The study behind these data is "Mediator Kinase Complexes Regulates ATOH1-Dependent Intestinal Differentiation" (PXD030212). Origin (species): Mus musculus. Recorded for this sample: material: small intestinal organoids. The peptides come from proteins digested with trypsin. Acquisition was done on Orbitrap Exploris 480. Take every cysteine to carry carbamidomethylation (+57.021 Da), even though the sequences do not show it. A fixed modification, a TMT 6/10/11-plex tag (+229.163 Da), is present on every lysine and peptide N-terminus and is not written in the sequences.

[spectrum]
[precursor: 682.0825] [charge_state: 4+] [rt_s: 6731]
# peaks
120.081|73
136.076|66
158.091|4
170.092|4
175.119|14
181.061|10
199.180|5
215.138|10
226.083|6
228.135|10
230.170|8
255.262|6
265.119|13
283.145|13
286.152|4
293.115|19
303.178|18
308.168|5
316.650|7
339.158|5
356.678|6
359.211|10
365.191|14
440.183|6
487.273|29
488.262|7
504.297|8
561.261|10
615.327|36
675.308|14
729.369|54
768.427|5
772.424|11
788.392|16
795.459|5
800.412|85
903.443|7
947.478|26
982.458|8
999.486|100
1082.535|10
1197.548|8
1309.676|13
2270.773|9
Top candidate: EQQNAFYEILNM(+15.99)PNLNEEQR
Confidence in the match: 99%
Other possibilities: -
Calculated mass: 2724.3016 Da | Error: -0.3 ppm | Matched intensity: 78% | Bond coverage: 12 of 19 | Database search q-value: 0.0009 | Protein: Immunoglobulin G-binding protein A (spa, P38507) | Residues: 161-180
Fragment assignments:
ion	m/z
y8	999.486
b5	800.412
imm F	120.081
imm Y	136.076
b4	729.369
b3	615.327
b2	487.273
b6	947.478
int YE	293.115
y2	303.178
y6	788.392
y5	675.308
y1	175.119
int YE-CO	265.119
b1	359.211
int LN	228.135
y4	561.261
y8-NH3	982.458
cleaved tag	230.170
int FYE	440.183
y2-NH3	286.152
y1-NH3	158.091